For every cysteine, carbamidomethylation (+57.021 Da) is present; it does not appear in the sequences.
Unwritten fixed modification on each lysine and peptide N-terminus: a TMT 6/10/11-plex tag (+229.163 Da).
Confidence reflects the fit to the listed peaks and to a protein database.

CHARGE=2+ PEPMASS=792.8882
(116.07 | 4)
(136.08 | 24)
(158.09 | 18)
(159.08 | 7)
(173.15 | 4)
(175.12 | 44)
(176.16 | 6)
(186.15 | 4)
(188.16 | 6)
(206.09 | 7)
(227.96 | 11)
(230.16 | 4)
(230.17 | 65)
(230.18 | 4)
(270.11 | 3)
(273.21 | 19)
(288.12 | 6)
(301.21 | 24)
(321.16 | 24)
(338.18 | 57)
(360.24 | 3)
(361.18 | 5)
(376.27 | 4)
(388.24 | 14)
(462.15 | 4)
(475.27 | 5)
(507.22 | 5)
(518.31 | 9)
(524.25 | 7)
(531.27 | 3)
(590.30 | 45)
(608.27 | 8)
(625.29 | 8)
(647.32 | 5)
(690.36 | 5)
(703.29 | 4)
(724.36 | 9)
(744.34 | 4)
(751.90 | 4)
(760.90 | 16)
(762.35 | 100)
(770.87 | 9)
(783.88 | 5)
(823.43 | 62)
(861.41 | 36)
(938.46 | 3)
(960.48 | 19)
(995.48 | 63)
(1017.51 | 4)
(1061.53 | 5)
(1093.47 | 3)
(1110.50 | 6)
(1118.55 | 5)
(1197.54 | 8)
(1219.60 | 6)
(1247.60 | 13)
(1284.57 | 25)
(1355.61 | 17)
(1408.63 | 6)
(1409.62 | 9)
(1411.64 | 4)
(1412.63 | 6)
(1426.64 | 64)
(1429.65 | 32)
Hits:
#1 ASSDGDVVTGEYR, 99%
Formula: C63[13C]4H106N17[15N]O26; Theoretical neutral mass: 1583.7630 Da; Mass error: -0.7 ppm; Explained intensity: 75%; Protein: Cuticular protein 50Cb (Cpr50Cb, Q7K2P1); Location: 109-121; Neutral mass: 1583.762 Da; Order not fixed by the main ion series: none
Matched peaks: 136.08 -> Imm-Y, 158.09 -> y1-NH3, 159.08 -> internal TG, 175.12 -> y1, 230.17 -> tag ion, 270.11 -> internal TGE-H2O, 273.21 -> a1, 288.12 -> internal TGE, 301.21 -> b1, 321.16 -> y2-NH3, 338.18 -> y2, 360.24 -> a2, 388.24 -> b2, 475.27 -> b3, 507.22 -> y4-NH3, 524.25 -> y4, 590.30 -> b4, 608.27 -> y5-NH3, 625.29 -> y5, 647.32 -> b5, 724.36 -> y6, 744.34 -> b6-H2O, 762.35 -> b6, 783.88 -> p-H2O++, 823.43 -> y7, 861.41 -> b7, 938.46 -> y8, 960.48 -> b8, 995.48 -> y9, 1061.53 -> b9, 1093.47 -> y10-NH3, 1110.50 -> y10, 1118.55 -> b10, 1197.54 -> y11, 1219.60 -> a11, 1247.60 -> b11, 1284.57 -> y12

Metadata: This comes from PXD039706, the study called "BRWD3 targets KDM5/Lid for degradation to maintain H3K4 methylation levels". Sample species: Drosophila melanogaster. Enzymatic digestion was performed using trypsin. Tandem mass spectra were obtained on Orbitrap Fusion by means of HCD fragmentation.